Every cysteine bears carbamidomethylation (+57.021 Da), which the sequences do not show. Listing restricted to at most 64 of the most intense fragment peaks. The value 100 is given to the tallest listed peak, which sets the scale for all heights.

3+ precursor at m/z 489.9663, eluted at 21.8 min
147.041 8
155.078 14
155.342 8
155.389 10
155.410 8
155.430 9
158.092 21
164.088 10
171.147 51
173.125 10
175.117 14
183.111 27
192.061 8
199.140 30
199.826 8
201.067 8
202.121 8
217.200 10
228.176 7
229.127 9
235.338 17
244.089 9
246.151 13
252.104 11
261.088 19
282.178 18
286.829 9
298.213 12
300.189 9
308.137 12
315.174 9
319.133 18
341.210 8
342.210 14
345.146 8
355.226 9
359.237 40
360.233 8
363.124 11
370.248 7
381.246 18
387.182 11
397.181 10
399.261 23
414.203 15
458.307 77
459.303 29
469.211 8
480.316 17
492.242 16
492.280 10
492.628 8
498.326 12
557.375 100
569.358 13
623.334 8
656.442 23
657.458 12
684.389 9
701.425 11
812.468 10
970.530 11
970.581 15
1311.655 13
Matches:
- VVVTVADQVVVLAR (high, 99%)
Calculated mass: 1466.8821 Da; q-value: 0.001; Observed mass: 1466.877 Da
Peak identities: 158.092 [y1-NH3], 171.147 [a2], 175.117 [y1], 199.140 [b2], 229.127 [y2-NH3], 244.089 [DQ internal], 246.151 [y2], 282.178 [VVT-H2O internal], 298.213 [b3], 300.189 [VVT internal], 342.210 [y3-NH3], 359.237 [y3], 381.246 [b4-H2O], 399.261 [b4], 458.307 [y4], 480.316 [b5-H2O], 498.326 [b5], 557.375 [y5], 569.358 [b6], 656.442 [y6], 684.389 [b7], 970.581 [y9]

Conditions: Digested with trypsin.